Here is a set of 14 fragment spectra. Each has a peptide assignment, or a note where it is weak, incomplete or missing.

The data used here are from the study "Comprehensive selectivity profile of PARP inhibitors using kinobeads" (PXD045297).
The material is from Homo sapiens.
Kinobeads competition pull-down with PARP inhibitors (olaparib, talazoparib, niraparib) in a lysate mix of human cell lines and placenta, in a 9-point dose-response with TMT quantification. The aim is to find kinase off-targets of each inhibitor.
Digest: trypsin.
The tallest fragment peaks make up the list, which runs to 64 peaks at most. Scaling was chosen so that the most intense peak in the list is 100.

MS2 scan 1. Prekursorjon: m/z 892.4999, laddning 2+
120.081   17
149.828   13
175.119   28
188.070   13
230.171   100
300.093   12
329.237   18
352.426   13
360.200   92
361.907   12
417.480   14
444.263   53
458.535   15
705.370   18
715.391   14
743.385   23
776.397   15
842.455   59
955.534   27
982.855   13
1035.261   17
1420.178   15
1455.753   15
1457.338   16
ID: [TMT6plex]-VDNANVLLQIDNAR (confident, 99%)
Bond coverage: 7 of 13
Source protein: Keratin, type I cytoskeletal 14 (KRT14, P02533)
Residues whose order the peaks leave open: N3-N5, L8-D11, N12-A13
Identified fragments:
120.081   17 ?
149.828   13 ?
175.119   28 y(1)
188.070   13 ?
230.171   100 tag ion
300.093   12 ?
329.237   18 b(1)
352.426   13 ?
360.200   92 y(3)
361.907   12 ?
417.480   14 ?
444.263   53 b(2)
458.535   15 ?
705.370   18 ?
715.391   14 a(5)
743.385   23 b(5)
776.397   15 ?
842.455   59 b(6)
955.534   27 b(7)
982.855   13 ?
1035.261   17 ?
1420.178   15 ?
1455.753   15 y(13)
1457.338   16 ?

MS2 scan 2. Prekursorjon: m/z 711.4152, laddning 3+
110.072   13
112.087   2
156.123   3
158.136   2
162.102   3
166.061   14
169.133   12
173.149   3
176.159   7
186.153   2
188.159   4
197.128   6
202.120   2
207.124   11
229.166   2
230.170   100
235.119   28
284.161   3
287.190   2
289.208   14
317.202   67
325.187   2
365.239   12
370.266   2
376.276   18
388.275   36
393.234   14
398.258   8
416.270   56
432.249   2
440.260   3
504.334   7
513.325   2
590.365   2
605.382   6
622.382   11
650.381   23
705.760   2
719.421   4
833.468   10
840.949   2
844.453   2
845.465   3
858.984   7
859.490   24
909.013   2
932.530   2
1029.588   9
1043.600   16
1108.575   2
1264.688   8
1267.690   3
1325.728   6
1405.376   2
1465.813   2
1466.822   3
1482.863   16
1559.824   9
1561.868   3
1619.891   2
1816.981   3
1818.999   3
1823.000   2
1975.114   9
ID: [TMT6plex]-SVPHPVSRPLNNTQK[TMT6plex] (confident, 99%)
Bond coverage: 10 of 14
Source protein: Aurora kinase A (AURKA, O14965)
Residues whose order the peaks leave open: P5-R8, P9-L10
Identified fragments:
110.072   13 imm H
112.087   2 imm R-NH3
156.123   3 ?
158.136   2 ?
162.102   3 ?
166.061   14 ?
169.133   12 VP-CO internal
173.149   3 ?
176.159   7 ?
186.153   2 ?
188.159   4 ?
197.128   6 VP internal
202.120   2 ?
207.124   11 PH-CO internal
229.166   2 ?
230.170   100 tag ion
235.119   28 PH internal
284.161   3 PVS internal
287.190   2 ?
289.208   14 a(1)
317.202   67 b(1)
325.187   2 PLN internal
365.239   12 ?
370.266   2 ?
376.276   18 y(1)
388.275   36 a(2)
393.234   14 ?
398.258   8 b(2)-H2O
416.270   56 b(2)
432.249   2 ?
440.260   3 PVSR internal
504.334   7 y(2)
513.325   2 b(3)
590.365   2 ?
605.382   6 y(3)
622.382   11 a(4)
650.381   23 b(4)
705.760   2 ?
719.421   4 y(4)
833.468   10 y(5)
840.949   2 ?
844.453   2 ?
845.465   3 ?
858.984   7 y(13)++
859.490   24 ?
909.013   2 ?
932.530   2 ?
1029.588   9 ?
1043.600   16 y(7)
1108.575   2 ?
1264.688   8 ?
1267.690   3 ?
1325.728   6 ?
1405.376   2 ?
1465.813   2 ?
1466.822   3 ?
1482.863   16 y(11)
1559.824   9 ?
1561.868   3 ?
1619.891   2 ?
1816.981   3 ?
1818.999   3 ?
1823.000   2 ?
1975.114   9 ?

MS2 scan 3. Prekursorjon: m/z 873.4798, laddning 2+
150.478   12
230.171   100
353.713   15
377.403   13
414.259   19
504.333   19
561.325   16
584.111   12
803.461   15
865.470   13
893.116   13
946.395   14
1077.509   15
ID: [TMT6plex]-PSFLEYFEQK[TMT6plex] (fairly confident, 85%); else none of these (doubtful, 15%)
Bond coverage: 4 of 9
Source protein: Serine/threonine-protein kinase 4 (STK4, Q13043)
Residues whose order the peaks leave open: P1-S2, L4-E5, Y6-E8, Q9-K10
Identified fragments:
150.478   12 ?
230.171   100 tag ion
353.713   15 ?
377.403   13 ?
414.259   19 b(2)
504.333   19 y(2)
561.325   16 b(3)
584.111   12 ?
803.461   15 b(5)
865.470   13 ?
893.116   13 ?
946.395   14 ?
1077.509   15 ?

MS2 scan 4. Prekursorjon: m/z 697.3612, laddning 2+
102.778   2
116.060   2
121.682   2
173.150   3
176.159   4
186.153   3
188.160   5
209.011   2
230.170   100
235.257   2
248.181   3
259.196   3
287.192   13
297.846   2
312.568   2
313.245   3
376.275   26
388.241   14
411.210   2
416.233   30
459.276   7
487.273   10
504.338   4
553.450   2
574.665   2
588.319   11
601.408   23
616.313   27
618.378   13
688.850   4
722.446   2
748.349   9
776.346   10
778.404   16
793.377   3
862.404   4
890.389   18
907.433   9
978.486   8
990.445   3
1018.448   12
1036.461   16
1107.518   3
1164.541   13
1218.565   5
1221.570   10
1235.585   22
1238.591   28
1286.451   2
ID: [TMT6plex]-AGEENC[Carbamidomethyl]QK[TMT6plex] (leaning, 70%); else [TMT6plex]-AGEEC[Carbamidomethyl]NQK[TMT6plex] (doubtful, 15%)
Identified fragments, taking the likeliest candidate:
102.778   2 ?
116.060   2 ?
121.682   2 ?
173.150   3 ?
176.159   4 ?
186.153   3 ?
188.160   5 ?
209.011   2 ?
230.170   100 tag ion
235.257   2 ?
248.181   3 ?
259.196   3 ?
287.192   13 ?
297.846   2 ?
312.568   2 ?
313.245   3 ?
376.275   26 y(1)
388.241   14 ?
411.210   2 ?
416.233   30 ?
459.276   7 a(3)
487.273   10 b(3)
504.338   4 y(2)
553.450   2 ?
574.665   2 ?
588.319   11 a(4)
601.408   23 ?
616.313   27 b(4)
618.378   13 ?
688.850   4 precursor-NH3++
722.446   2 ?
748.349   9 ?
776.346   10 ?
778.404   16 y(4)
793.377   3 ?
862.404   4 ?
890.389   18 b(6)
907.433   9 y(5)
978.486   8 ?
990.445   3 a(7)
1018.448   12 b(7)
1036.461   16 ?
1107.518   3 ?
1164.541   13 ?
1218.565   5 ?
1221.570   10 ?
1235.585   22 ?
1238.591   28 ?
1286.451   2 ?

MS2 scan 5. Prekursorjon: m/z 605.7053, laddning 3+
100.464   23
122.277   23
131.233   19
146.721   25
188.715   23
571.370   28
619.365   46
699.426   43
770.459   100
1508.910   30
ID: [TMT6plex]-DILQALVLTGGEK[TMT6plex] (fairly confident, 85%); else none of these (doubtful, 15%)
Bond coverage: 4 of 12
Source protein: 5'-AMP-activated protein kinase subunit gamma-1 (PRKAG1, P54619)
Residues whose order the peaks leave open: D1-L3, L6-T9, G10-K13
Identified fragments:
100.464   23 ?
122.277   23 ?
131.233   19 ?
146.721   25 ?
188.715   23 ?
571.370   28 b(3)
619.365   46 y(4)
699.426   43 b(4)
770.459   100 b(5)
1508.910   30 ?

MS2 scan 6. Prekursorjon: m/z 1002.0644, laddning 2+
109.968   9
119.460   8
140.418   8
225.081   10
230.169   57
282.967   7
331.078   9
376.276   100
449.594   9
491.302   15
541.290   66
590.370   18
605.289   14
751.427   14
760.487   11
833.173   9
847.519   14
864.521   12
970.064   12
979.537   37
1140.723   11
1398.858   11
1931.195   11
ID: [TMT6plex]-GM[Oxidation]GNPLLDISAVVDK[TMT6plex] (fairly confident, 90%)
Bond coverage: 6 of 14
Source protein: Adenosine kinase (ADK, P55263)
Residues whose order the peaks leave open: G1-N4, P5-I9, A11-V12
Identified fragments:
109.968   9 ?
119.460   8 ?
140.418   8 ?
225.081   10 ?
230.169   57 tag ion
282.967   7 ?
331.078   9 ?
376.276   100 y(1)
449.594   9 ?
491.302   15 y(2)
541.290   66 b(4)-CH4SO
590.370   18 y(3)
605.289   14 b(4)
751.427   14 b(6)-CH4SO
760.487   11 y(5)
833.173   9 ?
847.519   14 y(6)
864.521   12 b(7)-CH4SO
970.064   12 precursor-CH4SO++
979.537   37 b(8)-CH4SO
1140.723   11 ?
1398.858   11 y(11)
1931.195   11 ?

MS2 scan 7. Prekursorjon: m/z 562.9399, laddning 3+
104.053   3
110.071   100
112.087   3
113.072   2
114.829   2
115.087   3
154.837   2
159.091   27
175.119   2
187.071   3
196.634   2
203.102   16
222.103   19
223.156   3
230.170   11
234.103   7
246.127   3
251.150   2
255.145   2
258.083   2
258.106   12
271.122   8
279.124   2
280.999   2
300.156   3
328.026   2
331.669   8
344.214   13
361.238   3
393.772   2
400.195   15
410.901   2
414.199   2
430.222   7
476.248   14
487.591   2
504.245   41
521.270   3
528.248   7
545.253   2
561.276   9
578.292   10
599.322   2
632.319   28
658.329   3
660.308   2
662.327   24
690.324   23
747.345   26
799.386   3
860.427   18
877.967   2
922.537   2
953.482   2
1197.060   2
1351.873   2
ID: [TMT6plex]-NC[Carbamidomethyl]WHLDAAMRPS (confident, 99%)
Bond coverage: 8 of 11
Source protein: Tyrosine-protein kinase CSK (CSK, P41240)
Residues whose order the peaks leave open: A8-R10, P11-S12
Identified fragments:
104.053   3 imm M
110.071   100 imm H
112.087   3 imm R-NH3
113.072   2 ?
114.829   2 ?
115.087   3 ?
154.837   2 ?
159.091   27 imm W
175.119   2 ?
187.071   3 DA internal
196.634   2 ?
203.102   16 y(2)
222.103   19 ?
223.156   3 HL-CO internal
230.170   11 tag ion
234.103   7 ?
246.127   3 ?
251.150   2 HL internal
255.145   2 ?
258.083   2 ?
258.106   12 DAA internal
271.122   8 ?
279.124   2 ?
280.999   2 ?
300.156   3 LDA internal
328.026   2 ?
331.669   8 ?
344.214   13 b(1)
361.238   3 ?
393.772   2 ?
400.195   15 ?
410.901   2 ?
414.199   2 b(4)++
430.222   7 AAMR internal
476.248   14 a(2)
487.591   2 ?
504.245   41 b(2)
521.270   3 ?
528.248   7 b(6)++
545.253   2 ?
561.276   9 y(5)
578.292   10 ?
599.322   2 ?
632.319   28 y(6)
658.329   3 ?
660.308   2 ?
662.327   24 a(3)
690.324   23 b(3)
747.345   26 y(7)
799.386   3 ?
860.427   18 y(8)
877.967   2 ?
922.537   2 ?
953.482   2 ?
1197.060   2 ?
1351.873   2 ?

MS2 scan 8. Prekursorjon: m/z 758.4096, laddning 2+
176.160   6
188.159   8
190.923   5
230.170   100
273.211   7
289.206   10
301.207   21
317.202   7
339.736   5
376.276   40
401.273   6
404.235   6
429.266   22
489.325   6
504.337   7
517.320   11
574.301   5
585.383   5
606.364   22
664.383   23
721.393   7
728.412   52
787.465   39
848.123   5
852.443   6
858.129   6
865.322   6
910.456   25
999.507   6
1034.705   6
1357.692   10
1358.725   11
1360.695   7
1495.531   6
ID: [TMT6plex]-SSLFMDTEK[TMT6plex] (confident, 99%)
Bond coverage: 7 of 8
Source protein: Wee1-like protein kinase (WEE1, P30291)
Residues whose order the peaks leave open: T7-E8
Identified fragments:
176.160   6 ?
188.159   8 ?
190.923   5 ?
230.170   100 tag ion
273.211   7 ?
289.206   10 a(1)
301.207   21 ?
317.202   7 b(1)
339.736   5 ?
376.276   40 y(1)
401.273   6 ?
404.235   6 b(2)
429.266   22 ?
489.325   6 a(3)
504.337   7 ?
517.320   11 b(3)
574.301   5 ?
585.383   5 ?
606.364   22 y(3)
664.383   23 b(4)
721.393   7 y(4)
728.412   52 ?
787.465   39 ?
848.123   5 ?
852.443   6 y(5)
858.129   6 ?
865.322   6 ?
910.456   25 b(6)
999.507   6 y(6)
1034.705   6 ?
1357.692   10 ?
1358.725   11 ?
1360.695   7 ?
1495.531   6 ?

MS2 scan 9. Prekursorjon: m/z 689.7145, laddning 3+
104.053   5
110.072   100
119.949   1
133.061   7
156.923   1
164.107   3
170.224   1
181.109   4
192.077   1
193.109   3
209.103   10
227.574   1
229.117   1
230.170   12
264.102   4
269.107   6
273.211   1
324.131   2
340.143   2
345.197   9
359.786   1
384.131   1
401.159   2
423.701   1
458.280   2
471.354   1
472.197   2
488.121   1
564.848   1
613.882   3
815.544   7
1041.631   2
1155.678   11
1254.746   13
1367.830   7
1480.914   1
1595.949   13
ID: [TMT6plex]-DLK[TMT6plex]PENVLLDAHMN (confident, 99%)
Bond coverage: 12 of 13
Residues whose order the peaks leave open: P4-E5
Identified fragments:
104.053   5 imm M
110.072   100 imm H
119.949   1 ?
133.061   7 y(1)
156.923   1 ?
164.107   3 ?
170.224   1 ?
181.109   4 AH-CO internal
192.077   1 ?
193.109   3 ?
209.103   10 AH internal
227.574   1 ?
229.117   1 LD internal
230.170   12 tag ion
264.102   4 y(2)
269.107   6 HM internal
273.211   1 ?
324.131   2 DAH internal
340.143   2 AHM internal
345.197   9 b(1)
359.786   1 ?
384.131   1 y(3)-NH3
401.159   2 y(3)
423.701   1 ?
458.280   2 b(2)
471.354   1 ?
472.197   2 y(4)
488.121   1 ?
564.848   1 ?
613.882   3 ?
815.544   7 b(3)
1041.631   2 b(5)
1155.678   11 b(6)
1254.746   13 b(7)
1367.830   7 b(8)
1480.914   1 b(9)
1595.949   13 b(10)

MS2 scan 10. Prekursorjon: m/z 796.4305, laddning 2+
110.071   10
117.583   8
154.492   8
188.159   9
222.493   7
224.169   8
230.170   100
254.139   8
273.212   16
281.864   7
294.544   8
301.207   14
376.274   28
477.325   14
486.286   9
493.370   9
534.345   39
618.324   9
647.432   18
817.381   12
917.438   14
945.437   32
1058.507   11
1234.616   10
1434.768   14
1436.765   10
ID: [TMT6plex]-AGQC[Carbamidomethyl]GNQIGTK[TMT6plex] (fairly confident, 90%)
Bond coverage: 8 of 10
Source protein: Tubulin beta-6 chain (TUBB6, Q9BUF5)
Residues whose order the peaks leave open: C4-N6
Identified fragments:
110.071   10 ?
117.583   8 ?
154.492   8 ?
188.159   9 ?
222.493   7 ?
224.169   8 ?
230.170   100 tag ion
254.139   8 ?
273.212   16 a(1)
281.864   7 ?
294.544   8 ?
301.207   14 b(1)
376.274   28 y(1)
477.325   14 y(2)
486.286   9 b(3)
493.370   9 ?
534.345   39 y(3)
618.324   9 ?
647.432   18 y(4)
817.381   12 b(6)
917.438   14 a(7)
945.437   32 b(7)
1058.507   11 b(8)
1234.616   10 y(9)
1434.768   14 ?
1436.765   10 ?

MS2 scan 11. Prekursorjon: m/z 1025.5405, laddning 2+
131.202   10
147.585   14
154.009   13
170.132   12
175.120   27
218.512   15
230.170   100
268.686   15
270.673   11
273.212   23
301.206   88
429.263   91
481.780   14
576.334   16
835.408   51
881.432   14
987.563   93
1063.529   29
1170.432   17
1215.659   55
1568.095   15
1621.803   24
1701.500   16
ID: [TMT6plex]-AQFGSDLDAATQQLLSR (fairly confident, 90%)
Bond coverage: 6 of 16
Source protein: ATP synthase F(1) complex subunit alpha, mitochondrial (ATP5F1A, P25705)
Residues whose order the peaks leave open: G4-D6, L7-D8, A9-S16
Identified fragments:
131.202   10 ?
147.585   14 ?
154.009   13 ?
170.132   12 ?
175.120   27 y(1)
218.512   15 ?
230.170   100 tag ion
268.686   15 ?
270.673   11 ?
273.212   23 a(1)
301.206   88 b(1)
429.263   91 b(2)
481.780   14 ?
576.334   16 b(3)
835.408   51 b(6)
881.432   14 ?
987.563   93 y(9)
1063.529   29 b(8)
1170.432   17 ?
1215.659   55 y(11)
1568.095   15 ?
1621.803   24 y(15)
1701.500   16 ?

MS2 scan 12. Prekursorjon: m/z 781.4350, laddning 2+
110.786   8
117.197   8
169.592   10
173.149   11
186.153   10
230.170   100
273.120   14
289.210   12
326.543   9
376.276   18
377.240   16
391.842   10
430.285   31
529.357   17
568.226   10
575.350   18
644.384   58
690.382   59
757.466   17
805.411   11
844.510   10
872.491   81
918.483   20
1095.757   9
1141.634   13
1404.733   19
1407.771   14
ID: [TMT6plex]-SLVDIDLSSLRD (fairly confident, 90%)
Bond coverage: 5 of 11
Source protein: Mitogen-activated protein kinase kinase kinase kinase 4 (MAP4K4, O95819)
Residues whose order the peaks leave open: S1-L2, L7-D12
Identified fragments:
110.786   8 ?
117.197   8 ?
169.592   10 ?
173.149   11 ?
186.153   10 ?
230.170   100 tag ion
273.120   14 y(2)-NH3
289.210   12 a(1)
326.543   9 ?
376.276   18 ?
377.240   16 ?
391.842   10 ?
430.285   31 b(2)
529.357   17 b(3)
568.226   10 ?
575.350   18 ?
644.384   58 b(4)
690.382   59 y(6)
757.466   17 b(5)
805.411   11 y(7)
844.510   10 ?
872.491   81 b(6)
918.483   20 y(8)
1095.757   9 ?
1141.634   13 b(9)-H2O
1404.733   19 ?
1407.771   14 ?

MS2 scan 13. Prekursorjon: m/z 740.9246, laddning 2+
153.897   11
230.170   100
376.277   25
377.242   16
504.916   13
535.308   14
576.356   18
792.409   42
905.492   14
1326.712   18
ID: [TMT6plex]-FASQEIAEK[TMT6plex] (confident, 98%)
Bond coverage: 5 of 8
Residues whose order the peaks leave open: A2-S3, Q4-E5, A7-E8
Identified fragments:
153.897   11 ?
230.170   100 tag ion
376.277   25 y(1)
377.242   16 b(1)
504.916   13 ?
535.308   14 b(3)
576.356   18 y(3)
792.409   42 b(5)
905.492   14 b(6)
1326.712   18 ?

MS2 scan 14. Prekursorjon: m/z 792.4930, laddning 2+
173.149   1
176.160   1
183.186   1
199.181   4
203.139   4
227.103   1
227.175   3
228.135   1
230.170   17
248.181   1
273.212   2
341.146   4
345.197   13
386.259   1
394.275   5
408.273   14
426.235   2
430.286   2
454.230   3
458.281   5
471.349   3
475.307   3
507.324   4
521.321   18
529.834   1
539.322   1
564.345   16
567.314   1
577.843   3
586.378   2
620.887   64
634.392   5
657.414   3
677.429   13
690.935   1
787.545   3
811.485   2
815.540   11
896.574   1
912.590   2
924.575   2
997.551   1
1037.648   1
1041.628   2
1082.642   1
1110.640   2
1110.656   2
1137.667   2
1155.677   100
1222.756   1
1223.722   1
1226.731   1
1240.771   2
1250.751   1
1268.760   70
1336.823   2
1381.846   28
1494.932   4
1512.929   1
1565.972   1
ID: [TMT6plex]-DLK[TMT6plex]PENLLLA (confident, 99%)
Bond coverage: 9 of 9
Residues whose order the peaks leave open: none
Identified fragments:
173.149   1 ?
176.160   1 ?
183.186   1 ?
199.181   4 LL-CO internal
203.139   4 y(2)
227.103   1 PE internal
227.175   3 LL internal
228.135   1 NL internal
230.170   17 tag ion
248.181   1 ?
273.212   2 ?
341.146   4 PEN internal
345.197   13 b(1)
386.259   1 ?
394.275   5 ?
408.273   14 ?
426.235   2 ?
430.286   2 a(2)
454.230   3 PENL internal
458.281   5 b(2)
471.349   3 LK[TMT6plex] internal
475.307   3 ?
507.324   4 ?
521.321   18 b(5)++
529.834   1 ?
539.322   1 ?
564.345   16 ?
567.314   1 PENLL internal
577.843   3 ?
586.378   2 ?
620.887   64 ?
634.392   5 ?
657.414   3 ?
677.429   13 ?
690.935   1 ?
787.545   3 a(3)
811.485   2 ?
815.540   11 b(3)
896.574   1 ?
912.590   2 b(4)
924.575   2 ?
997.551   1 ?
1037.648   1 ?
1041.628   2 b(5)
1082.642   1 ?
1110.640   2 ?
1110.656   2 ?
1137.667   2 b(6)-H2O
1155.677   100 b(6)
1222.756   1 y(9)-NH3
1223.722   1 ?
1226.731   1 ?
1240.771   2 a(7)
1250.751   1 b(7)-H2O
1268.760   70 b(7)
1336.823   2 ?
1381.846   28 b(8)
1494.932   4 b(9)
1512.929   1 ?
1565.972   1 ?